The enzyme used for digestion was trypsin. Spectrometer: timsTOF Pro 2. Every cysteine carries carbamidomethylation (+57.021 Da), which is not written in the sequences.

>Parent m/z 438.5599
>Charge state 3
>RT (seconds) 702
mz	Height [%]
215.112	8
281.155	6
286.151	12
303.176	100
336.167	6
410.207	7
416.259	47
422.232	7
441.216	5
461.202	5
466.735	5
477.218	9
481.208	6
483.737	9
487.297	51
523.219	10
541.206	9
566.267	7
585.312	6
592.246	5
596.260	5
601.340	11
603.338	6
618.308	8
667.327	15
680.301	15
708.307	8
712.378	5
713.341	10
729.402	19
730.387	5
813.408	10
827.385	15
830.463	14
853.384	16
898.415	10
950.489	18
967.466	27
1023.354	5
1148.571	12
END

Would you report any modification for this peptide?
No reportable modification.

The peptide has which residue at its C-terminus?
Arginine (R)

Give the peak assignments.
215.112 y2-NH3, 286.151 y3-NH3, 303.176 y3, 416.259 y4, 487.297 y5, 601.340 y6, 712.378 y8-NH3, 713.341 b7, 729.402 y8, 813.408 y9-NH3, 827.385 b8, 830.463 y9, 898.415 b9, 950.489 y10-NH3, 1148.571 y12-H2O

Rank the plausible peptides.
1. FAQHTGANAIAGR | confident

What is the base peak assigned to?
m/z 303.176, ion y3, the last 3 residues (AGR), charge 1+.

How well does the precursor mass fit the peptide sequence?
Theory gives m/z 438.5618; the error is then -4.4 ppm.

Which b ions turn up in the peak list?
b7, b8 and b9.

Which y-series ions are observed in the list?
y3, y4, y5, y6, y8 and y9.